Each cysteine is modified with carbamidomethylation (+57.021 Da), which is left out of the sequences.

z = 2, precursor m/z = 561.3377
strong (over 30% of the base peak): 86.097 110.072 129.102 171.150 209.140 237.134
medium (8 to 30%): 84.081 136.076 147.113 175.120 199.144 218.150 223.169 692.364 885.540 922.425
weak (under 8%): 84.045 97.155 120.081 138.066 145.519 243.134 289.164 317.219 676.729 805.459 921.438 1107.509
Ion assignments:
147.113 y1
218.150 y2
317.219 y3
885.540 y9
237.134 b2
805.459 b8
129.102 y1-H2O
209.140 a2
84.081 immonium K-NH3
86.097 immonium L/I
110.072 immonium H
ID: HVDLVAGIVAK
Posterior probability: 0.99
Mods: none | Molecular formula: C51H88N14O14 | Share of listed intensity explained: 73% | Taxon: Nitrososphaera viennensis | Observed mass: 1120.661 Da

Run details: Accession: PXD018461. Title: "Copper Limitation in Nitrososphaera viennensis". Species: Nitrososphaera viennensis EN76. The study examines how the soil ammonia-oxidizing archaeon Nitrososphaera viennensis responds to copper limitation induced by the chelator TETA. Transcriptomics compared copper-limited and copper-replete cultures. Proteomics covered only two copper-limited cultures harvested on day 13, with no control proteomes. The sample: strain: EN76; material: cells; treatment: copper limitation (TETA chelator); time: 13 days; extract: TRIzol protein extract. Proteins were proteolysed with trypsin. Spectra from Q Exactive Plus. Fragment m/z values are singly charged equivalents where a charge could be assigned, and as recorded otherwise.